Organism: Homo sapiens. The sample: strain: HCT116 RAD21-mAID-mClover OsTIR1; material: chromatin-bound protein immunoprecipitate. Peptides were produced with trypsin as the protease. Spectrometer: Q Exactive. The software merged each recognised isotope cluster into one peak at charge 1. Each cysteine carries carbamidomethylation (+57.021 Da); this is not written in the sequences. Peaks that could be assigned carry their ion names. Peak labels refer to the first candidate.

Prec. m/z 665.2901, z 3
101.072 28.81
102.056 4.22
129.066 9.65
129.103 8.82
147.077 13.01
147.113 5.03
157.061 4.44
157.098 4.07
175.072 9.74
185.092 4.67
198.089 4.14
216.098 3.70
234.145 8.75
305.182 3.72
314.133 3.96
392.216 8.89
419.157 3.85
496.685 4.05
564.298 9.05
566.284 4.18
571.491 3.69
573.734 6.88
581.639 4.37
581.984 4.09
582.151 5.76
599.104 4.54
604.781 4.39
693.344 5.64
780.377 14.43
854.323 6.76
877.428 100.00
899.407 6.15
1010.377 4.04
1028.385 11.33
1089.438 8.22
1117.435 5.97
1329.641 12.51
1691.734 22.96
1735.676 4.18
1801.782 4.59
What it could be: none found
Neutral mass: 1992.848 Da